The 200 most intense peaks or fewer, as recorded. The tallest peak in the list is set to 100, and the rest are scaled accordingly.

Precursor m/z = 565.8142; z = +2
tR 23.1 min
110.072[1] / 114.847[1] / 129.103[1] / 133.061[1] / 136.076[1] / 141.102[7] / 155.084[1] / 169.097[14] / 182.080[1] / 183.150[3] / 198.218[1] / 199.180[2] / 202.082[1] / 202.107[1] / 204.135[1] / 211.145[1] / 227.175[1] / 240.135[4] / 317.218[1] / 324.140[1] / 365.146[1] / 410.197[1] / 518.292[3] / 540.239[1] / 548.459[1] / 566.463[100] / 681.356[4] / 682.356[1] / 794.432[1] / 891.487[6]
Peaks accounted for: 204.135: y2; 317.218: y3; 518.292: y5; 681.356: y6; 794.432: y7; 891.487: y8; 169.097: b2; 240.135: b3; 129.103: y1-H2O; 141.102: a2; 183.150: PL-CO internal; 202.082: SN internal; 211.145: PL internal; 365.146: YSN internal; 136.076: immonium Y; 682.356: y6 isotope
Ranked matches: {"PAAPLYSNLGK": 0.99}
PTMs: none
Chemical formula: C52H83N13O15
Theoretical neutral mass: 1129.6132 Da
Precursor error: +0.6 ppm
Share of listed intensity explained: 31%
Cleavages seen: 7 of 10
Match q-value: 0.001
From protein: Eukaryotic porin protein (ACA1_105930, L8GMR7)
Protein's organism: Acanthamoeba castellanii

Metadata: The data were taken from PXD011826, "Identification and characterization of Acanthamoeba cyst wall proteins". Sample organism: Acanthamoeba castellanii str. Neff. The sample: strain: Neff; material: purified mature cyst walls. Peptides were generated by digestion with trypsin.